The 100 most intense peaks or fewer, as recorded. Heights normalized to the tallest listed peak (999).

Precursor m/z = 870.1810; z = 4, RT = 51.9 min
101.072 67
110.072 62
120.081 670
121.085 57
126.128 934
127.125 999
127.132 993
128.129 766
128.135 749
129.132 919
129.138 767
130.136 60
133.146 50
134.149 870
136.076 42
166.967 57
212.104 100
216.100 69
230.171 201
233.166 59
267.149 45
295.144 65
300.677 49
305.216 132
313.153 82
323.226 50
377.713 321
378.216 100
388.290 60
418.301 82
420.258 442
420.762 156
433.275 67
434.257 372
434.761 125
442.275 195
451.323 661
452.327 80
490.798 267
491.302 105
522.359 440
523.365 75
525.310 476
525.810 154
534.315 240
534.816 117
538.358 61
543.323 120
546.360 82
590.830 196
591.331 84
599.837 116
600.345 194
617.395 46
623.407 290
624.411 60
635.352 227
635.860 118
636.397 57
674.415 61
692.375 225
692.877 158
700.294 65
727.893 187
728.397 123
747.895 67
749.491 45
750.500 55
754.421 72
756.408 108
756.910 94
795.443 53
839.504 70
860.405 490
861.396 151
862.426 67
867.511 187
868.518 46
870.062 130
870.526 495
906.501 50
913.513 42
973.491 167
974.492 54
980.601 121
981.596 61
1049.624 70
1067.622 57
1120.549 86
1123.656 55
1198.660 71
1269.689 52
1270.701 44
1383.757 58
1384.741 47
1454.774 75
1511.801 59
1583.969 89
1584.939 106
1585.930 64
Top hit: (tmtpro)-HSAPGLLSMANSGPSTNGC(cam)QFFITC(cam)SK(tmtpro), probability 90%
PTMs: a TMTpro tag on the N-terminus, carbamidomethylation on C19, carbamidomethylation on C25 and a TMTpro tag on K27
Molecular formula: C137[13C]14H239N37[15N]4O46S3
Error: -5.4 ppm
Cleavages seen: 11 of 26
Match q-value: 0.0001
Neutral mass: 3476.695 Da
Marked peaks: 451.32 = y1, 538.36 = y2, 442.28 = b1, 600.35 = b3, 300.68 = b3 2+, 754.42 = b5, 377.71 = b5 2+, 867.51 = b6, 434.26 = b6 2+, 980.60 = b7, 490.80 = b7 2+, 1067.62 = b8, 534.32 = b8 2+, 1198.66 = b9, 599.84 = b9 2+, 1269.69 = b10, 635.35 = b10 2+, 1383.76 = b11, 692.38 = b11 2+, 525.31 = b8-H2O 2+, 590.83 = b9-H2O 2+, 216.10 = internal TN, 267.15 = internal FF-CO, 295.14 = internal FF, 313.15 = internal SAPG, 101.07 = imm(Q), 110.07 = imm(H), 120.08 = imm(F), 305.22 = cleaved tag, 126.13 = reporter ion, 127.13 = reporter ion, 127.13 = reporter ion, 128.13 = reporter ion, 128.14 = reporter ion, 129.13 = reporter ion, 129.14 = reporter ion, 130.14 = reporter ion, 133.15 = reporter ion, 134.15 = reporter ion, 121.09 = imm(F) isotope, 378.22 = b5 2+ isotope, 434.76 = b6 2+ isotope, 452.33 = y1 isotope, 491.30 = b7 2+ isotope, 525.81 = b8-H2O 2+ isotope, 534.82 = b8 2+ isotope, 591.33 = b9-H2O 2+ isotope, 692.88 = b11 2+ isotope, 868.52 = b6 isotope, 981.60 = b7 isotope, 1270.70 = b10 isotope

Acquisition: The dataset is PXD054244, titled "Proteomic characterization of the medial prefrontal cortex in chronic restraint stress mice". Sample source (organism): Mus musculus. Digestion protease: trypsin. Measurements were performed with Orbitrap Fusion Lumos as the instrument.